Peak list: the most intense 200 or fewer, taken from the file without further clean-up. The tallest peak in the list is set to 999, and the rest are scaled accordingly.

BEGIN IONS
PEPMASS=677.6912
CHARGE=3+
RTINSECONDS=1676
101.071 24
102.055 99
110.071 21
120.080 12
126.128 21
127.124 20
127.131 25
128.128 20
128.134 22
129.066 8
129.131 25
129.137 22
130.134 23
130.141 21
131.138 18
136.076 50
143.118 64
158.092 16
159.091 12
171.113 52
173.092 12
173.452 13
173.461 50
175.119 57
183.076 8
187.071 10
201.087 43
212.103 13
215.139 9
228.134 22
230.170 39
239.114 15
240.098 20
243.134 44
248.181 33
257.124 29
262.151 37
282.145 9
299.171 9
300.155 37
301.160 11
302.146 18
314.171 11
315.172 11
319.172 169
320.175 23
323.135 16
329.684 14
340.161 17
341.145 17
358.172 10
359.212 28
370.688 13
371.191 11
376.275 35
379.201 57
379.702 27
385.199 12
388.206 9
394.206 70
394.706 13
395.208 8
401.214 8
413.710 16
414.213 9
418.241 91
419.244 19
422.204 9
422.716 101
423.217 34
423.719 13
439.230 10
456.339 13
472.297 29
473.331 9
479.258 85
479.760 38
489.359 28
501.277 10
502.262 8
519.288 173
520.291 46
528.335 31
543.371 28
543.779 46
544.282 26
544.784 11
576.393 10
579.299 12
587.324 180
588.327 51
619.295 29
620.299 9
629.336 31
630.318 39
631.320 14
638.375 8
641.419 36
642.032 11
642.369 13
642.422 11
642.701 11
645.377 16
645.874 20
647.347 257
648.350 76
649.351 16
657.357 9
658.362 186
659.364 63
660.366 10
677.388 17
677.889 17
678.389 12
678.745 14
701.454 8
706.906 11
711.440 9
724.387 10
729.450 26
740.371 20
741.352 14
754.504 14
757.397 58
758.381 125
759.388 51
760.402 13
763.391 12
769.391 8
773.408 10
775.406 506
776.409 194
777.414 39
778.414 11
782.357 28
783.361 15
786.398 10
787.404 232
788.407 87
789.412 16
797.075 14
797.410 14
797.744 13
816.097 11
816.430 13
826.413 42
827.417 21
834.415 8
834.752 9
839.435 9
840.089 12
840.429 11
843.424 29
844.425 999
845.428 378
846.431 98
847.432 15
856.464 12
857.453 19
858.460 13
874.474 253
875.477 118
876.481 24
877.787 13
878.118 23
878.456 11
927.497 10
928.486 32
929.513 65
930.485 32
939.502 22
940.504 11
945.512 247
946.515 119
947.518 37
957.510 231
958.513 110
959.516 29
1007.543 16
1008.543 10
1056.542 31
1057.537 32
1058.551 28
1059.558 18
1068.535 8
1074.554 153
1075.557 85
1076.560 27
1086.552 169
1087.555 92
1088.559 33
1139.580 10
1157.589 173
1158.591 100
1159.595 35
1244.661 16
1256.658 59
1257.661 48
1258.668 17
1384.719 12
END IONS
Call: (tmt)-ELDAEGLEAVQQTVGSR [high]
Calculated monoisotopic mass: 2030.0483 Da
Error: +1.7 ppm
Intensity explained: 83%
Bonds covered: 16 of 16
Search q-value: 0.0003
Observed mass: 2030.052 Da
Order not shown by the fragments: none
Peak labels: 101.071 -> Q immonium | 102.055 -> E immonium | 126.128 -> reporter | 127.124 -> reporter | 127.131 -> reporter | 128.128 -> reporter | 128.134 -> reporter | 129.131 -> reporter | 129.137 -> reporter | 130.134 -> reporter | 130.141 -> reporter | 131.138 -> reporter | 143.118 -> int(GL-CO) | 158.092 -> y1-NH3 | 171.113 -> int(GL) | 173.092 -> int(AE-CO) | 175.119 -> y1 | 183.076 -> int(AE-H2O) | 187.071 -> int(DA) | 201.087 -> int(AE) | 215.139 -> int(LE-CO) | 228.134 -> int(VQ) | 230.170 -> whole tag | 243.134 -> int(LE) | 257.124 -> int(QQ) | 262.151 -> y2 | 299.171 -> int(AVQ) | 300.155 -> int(LDA) | 301.160 -> y3-H2O | 302.146 -> y3-NH3 | 314.171 -> int(LEA) | 315.172 -> y6-H2O++ | 319.172 -> y3 | 320.175 -> y3 13C | 340.161 -> int(QQT-H2O) | 358.172 -> int(QQT) | 359.212 -> b1 | 371.191 -> int(AEGL) | 379.201 -> y7-H2O++ | 379.702 -> y7-H2O++ 13C | 388.206 -> y7++ | 401.214 -> y4-NH3 | 418.241 -> y4 | 419.244 -> y4 13C | 472.297 -> b2 | 501.277 -> y5-H2O | 502.262 -> y5-NH3 | 519.288 -> y5 | 520.291 -> y5 13C | 587.324 -> b3 | 588.327 -> b3 13C | 629.336 -> y6-H2O | 630.318 -> y6-NH3 | 631.320 -> y6-NH3 13C | 647.347 -> y6 | 648.350 -> y6 13C | 649.351 -> y6 13C2 | 658.362 -> b4 | 659.364 -> b4 13C | 660.366 -> b4 13C2 | 757.397 -> y7-H2O | 758.381 -> y7-NH3 | 759.388 -> y7-NH3 13C | 769.391 -> b5-H2O | 775.406 -> y7 | 776.409 -> y7 13C | 777.414 -> y7 13C2 | 778.414 -> y7 13C3 | 787.404 -> b5 | 788.407 -> b5 13C | 789.412 -> b5 13C2 | 816.430 -> a6 | 826.413 -> b6-H2O | 827.417 -> b6-H2O 13C | 844.425 -> b6 | 845.428 -> b6 13C | 846.431 -> b6 13C2 | 847.432 -> b6 13C3 | 856.464 -> y8-H2O | 857.453 -> y8-NH3 | 858.460 -> y8-NH3 13C | 874.474 -> y8 | 875.477 -> y8 13C | 876.481 -> y8 13C2 | 927.497 -> y9-H2O | 928.486 -> y9-NH3 | 929.513 -> a7 | 939.502 -> b7-H2O | 940.504 -> b7-H2O 13C | 945.512 -> y9 | 946.515 -> y9 13C | 947.518 -> y9 13C2 | 957.510 -> b7 | 958.513 -> b7 13C | 959.516 -> b7 13C2 | 1056.542 -> y10-H2O | 1057.537 -> y10-NH3 | 1058.551 -> a8 | 1059.558 -> a8 13C | 1068.535 -> b8-H2O | 1074.554 -> y10 | 1075.557 -> y10 13C | 1076.560 -> y10 13C2 | 1086.552 -> b8 | 1087.555 -> b8 13C | 1088.559 -> b8 13C2 | 1139.580 -> b9-H2O | 1157.589 -> b9 | 1158.591 -> b9 13C | 1159.595 -> b9 13C2 | 1244.661 -> y12 | 1256.658 -> b10 | 1257.661 -> b10 13C | 1258.668 -> b10 13C2 | 1384.719 -> b11
Further peaks fit a co-eluting peptide: (tmt)-LISWYDNEYGYSHR, 3+, precursor 678.00. Ions: 456.339 -> b2 | 543.371 -> b3 | 619.295 -> y5 | 729.450 -> b4 | 782.357 -> y6 | 1007.543 -> b6

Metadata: Sample organism: Homo sapiens. Sample details: material: sperm from semen; clinical group: normal. Proteins were proteolysed with trypsin. Spectra were acquired by HCD fragmentation; the instrument was Orbitrap Fusion.